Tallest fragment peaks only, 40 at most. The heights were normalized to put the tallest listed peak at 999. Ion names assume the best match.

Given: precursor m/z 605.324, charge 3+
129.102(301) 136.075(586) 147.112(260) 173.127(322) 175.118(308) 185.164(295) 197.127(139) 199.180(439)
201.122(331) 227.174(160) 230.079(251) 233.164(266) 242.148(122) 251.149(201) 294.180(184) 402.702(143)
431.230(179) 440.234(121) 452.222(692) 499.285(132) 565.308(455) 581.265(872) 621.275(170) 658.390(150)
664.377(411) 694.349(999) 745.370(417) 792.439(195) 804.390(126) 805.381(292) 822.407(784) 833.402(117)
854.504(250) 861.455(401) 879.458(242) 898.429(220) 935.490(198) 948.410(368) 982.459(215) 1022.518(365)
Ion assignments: 175.118: y1 | 452.222: y4 | 581.265: y5 | 694.349: y6 | 822.407: y7 | 935.490: y8 | 1022.518: y9 | 251.149: b2 | 565.308: b5 | 664.377: b6 | 792.439: b7 | 879.458: b8 | 440.234: b8^2 | 804.390: y7-H2O | 805.381: y7-NH3 | 402.702: y7-H2O^2 | 861.455: b8-H2O | 431.230: b8-H2O^2 | 173.127: internal SL-CO | 201.122: internal SL | 242.148: internal LQ | 136.075: imm Y
Plausible peptides:
* LHSLNVQSLQLEGYGR (prob. 99%)
Mods: none | Elemental formula: C79H128N24O25 | Calculated monoisotopic mass: 1812.9482 Da | Explained intensity: 66% | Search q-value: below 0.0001 | From protein: Acyl-CoA dehydrogenase family member 11 (ACAD11, A0A8C0MKN4)

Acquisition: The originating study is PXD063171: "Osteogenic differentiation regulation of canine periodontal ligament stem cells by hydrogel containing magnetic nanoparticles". Sample: Canis lupus lupus. Conditions of this sample: material: periodontal ligament stem cells. Enzyme: trypsin. Instrument | Q Exactive.